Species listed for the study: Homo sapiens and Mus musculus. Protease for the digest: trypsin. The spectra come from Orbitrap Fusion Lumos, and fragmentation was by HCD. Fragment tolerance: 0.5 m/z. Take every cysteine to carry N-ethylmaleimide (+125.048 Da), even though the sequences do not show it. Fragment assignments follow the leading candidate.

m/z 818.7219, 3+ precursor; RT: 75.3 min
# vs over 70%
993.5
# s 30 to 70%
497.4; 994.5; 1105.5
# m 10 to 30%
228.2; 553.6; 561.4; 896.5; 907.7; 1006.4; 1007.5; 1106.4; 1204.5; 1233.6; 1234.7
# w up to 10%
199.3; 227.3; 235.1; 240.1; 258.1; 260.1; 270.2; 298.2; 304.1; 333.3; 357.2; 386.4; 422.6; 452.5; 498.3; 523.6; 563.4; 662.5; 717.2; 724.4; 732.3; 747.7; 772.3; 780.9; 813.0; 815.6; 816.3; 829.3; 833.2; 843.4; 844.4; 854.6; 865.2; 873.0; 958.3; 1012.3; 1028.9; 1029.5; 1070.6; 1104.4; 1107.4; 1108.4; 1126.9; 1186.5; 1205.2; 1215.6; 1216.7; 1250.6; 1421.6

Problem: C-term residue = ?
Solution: Lysine, K.

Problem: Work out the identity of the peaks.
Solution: y3 +SVK 333.3, y5 +EV 561.4, y6 +Y 724.4, y8 +GD 896.5, y9 +P 993.5, y9++ 497.4, y11 +QE 1250.6, b7 772.3, b8 +A 843.4, b9 +Y 1006.4, b10 +V 1105.5, b10++ 553.6, b11 +V 1204.5, y2-H2O 228.2, y11-NH3 1233.6, y15-H2O++ 833.2, y9 isotope 994.5, b9 isotope 1007.5, b10 isotope 1106.4

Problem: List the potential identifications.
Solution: KDGSCGVAYVVQEPGDYEVSVK [99%]

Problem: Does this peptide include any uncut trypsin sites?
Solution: Yes; the enzyme missed 1, after K1.

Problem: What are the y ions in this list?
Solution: y3, y5, y6, y8, y9 and y11.

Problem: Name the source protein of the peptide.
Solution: Filamin-A (FLNA, P21333, Homo sapiens), residues 2289 to 2310; the same sequence is also encoded elsewhere (other genes: 1).

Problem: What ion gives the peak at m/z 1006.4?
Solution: The peak at m/z 1006.4 belongs to b9, i.e. the first 9 residues (KDGSCGVAY), charge 1+.